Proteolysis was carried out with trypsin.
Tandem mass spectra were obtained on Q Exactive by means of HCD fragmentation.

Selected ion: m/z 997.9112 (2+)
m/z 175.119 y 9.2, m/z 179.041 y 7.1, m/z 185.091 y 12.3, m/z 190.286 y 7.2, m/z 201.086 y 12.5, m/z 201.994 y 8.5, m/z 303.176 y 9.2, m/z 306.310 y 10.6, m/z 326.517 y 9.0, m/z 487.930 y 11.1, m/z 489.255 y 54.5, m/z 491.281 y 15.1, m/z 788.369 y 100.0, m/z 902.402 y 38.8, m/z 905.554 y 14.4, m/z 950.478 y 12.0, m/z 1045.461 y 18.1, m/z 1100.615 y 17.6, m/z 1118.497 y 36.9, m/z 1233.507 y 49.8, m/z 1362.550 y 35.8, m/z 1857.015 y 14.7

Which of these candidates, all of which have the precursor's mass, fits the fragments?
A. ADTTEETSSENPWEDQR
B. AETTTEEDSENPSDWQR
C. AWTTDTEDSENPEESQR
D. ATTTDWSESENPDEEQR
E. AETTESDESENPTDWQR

B - AETTTEEDSENPSDWQR.

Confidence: 0.99
Fragment assignments:
y6: 788.37
y3: 489.26
y10: 1233.51
y7: 902.40
y9: 1118.50
y11: 1362.55
b2: 201.09
internal PS: 185.09
y1: 175.12
y2: 303.18